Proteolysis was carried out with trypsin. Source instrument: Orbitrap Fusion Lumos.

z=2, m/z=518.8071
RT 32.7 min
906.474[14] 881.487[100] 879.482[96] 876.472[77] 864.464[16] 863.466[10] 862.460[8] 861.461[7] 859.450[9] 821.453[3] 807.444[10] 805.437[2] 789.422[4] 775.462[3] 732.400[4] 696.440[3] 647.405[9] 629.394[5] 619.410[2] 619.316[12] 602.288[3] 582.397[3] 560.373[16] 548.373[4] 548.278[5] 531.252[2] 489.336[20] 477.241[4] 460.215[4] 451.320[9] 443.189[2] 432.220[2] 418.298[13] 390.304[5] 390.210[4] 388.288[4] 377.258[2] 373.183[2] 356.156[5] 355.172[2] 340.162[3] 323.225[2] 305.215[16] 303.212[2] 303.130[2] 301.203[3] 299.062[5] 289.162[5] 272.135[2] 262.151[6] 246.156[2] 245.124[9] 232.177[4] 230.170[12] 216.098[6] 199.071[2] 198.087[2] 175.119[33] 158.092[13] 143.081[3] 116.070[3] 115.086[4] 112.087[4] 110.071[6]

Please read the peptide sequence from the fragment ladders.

With m/z 518.8071 and charge 2+, the precursor has a neutral mass of 1035.600 Da.

From the C-terminus, the y series, with water plus one proton (19.018) as its origin:
y1 175.119: +156.101 = R
y2 262.151: +87.032 = S
y3 390.210: +128.059 = Q
y4 477.241: +87.031 = S
y5 548.278: +71.037 = A
y6 619.316: +71.038 = A
Beyond the last y ion, up to the whole peptide (MH+): 417.29 = L/I with the terminal +304.21

We read the b series from the N-terminus, starting from a proton (1.007):
b1 418.298: +417.291 = L/I with the terminal +304.21
b2 489.336: +71.038 = A
b3 560.373: +71.037 = A
b4 647.405: +87.032 = S
b5 775.462: +128.057 = Q
Whole peptide (MH+, less water) minus the last b ion: 243.13 = a gap consistent with R + S

Matched to [+304.2071]-LAASQSR, 1035.600 Da calc. The mass differences alone cannot distinguish L from I.

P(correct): 99%
Assigned peaks: 112.087 immonium R-NH3, 158.092 y1-NH3+, 175.119 y1+, 245.124 y2-NH3+, 262.151 y2+, 303.130 int SQS, 305.215 tag ion, 373.183 y3-NH3+, 390.210 y3+, 390.304 a1+, 418.298 b1+, 460.215 y4-NH3+, 477.241 y4+, 489.336 b2+, 531.252 y5-NH3+, 548.278 y5+, 560.373 b3+, 602.288 y6-NH3+, 619.316 y6+, 619.410 a4+, 629.394 b4-H2O+, 647.405 b4+, 775.462 b5+